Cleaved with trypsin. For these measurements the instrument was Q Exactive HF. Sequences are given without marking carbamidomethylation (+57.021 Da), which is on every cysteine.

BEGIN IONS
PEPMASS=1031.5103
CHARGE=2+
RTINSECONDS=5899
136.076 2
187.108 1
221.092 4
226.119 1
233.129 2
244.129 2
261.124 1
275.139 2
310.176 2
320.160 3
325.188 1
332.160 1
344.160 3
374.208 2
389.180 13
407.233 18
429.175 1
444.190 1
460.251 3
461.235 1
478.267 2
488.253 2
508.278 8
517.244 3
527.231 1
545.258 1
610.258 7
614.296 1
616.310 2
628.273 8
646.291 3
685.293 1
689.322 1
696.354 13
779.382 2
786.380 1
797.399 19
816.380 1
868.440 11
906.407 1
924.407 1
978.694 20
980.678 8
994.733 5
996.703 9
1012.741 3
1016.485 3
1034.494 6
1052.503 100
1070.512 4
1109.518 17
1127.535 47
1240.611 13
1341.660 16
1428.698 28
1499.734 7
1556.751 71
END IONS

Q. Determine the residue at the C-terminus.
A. Lysine, symbol K.

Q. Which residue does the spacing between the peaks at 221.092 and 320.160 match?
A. For a gap of 99.068, the match is valine (V), with residue mass 99.068.

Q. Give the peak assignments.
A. y2 310.176 | y3 407.233 | y4 508.278 | y6 696.354 | y7 797.399 | y8 868.440 | y9 1070.512 | y10 1127.535 | y11 1240.611 | y12 1341.660 | y13 1428.698 | y14 1499.734 | y15 1556.751 | b2 221.092 | b3 320.160 | y7-H2O 779.382 | y9-H2O 1052.503 | y10-H2O 1109.518 | b4-H2O 389.180 | b5-H2O 488.253 | b7-H2O 616.310 | VS internal 187.108 | GVS-H2O internal 226.119 | PY-CO internal 233.129 | GVS internal 244.129 | PY internal 261.124 | imm Y 136.076

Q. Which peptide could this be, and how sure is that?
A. YGVSVGASTLGW[+15.9949]ATSTTPYK 0.90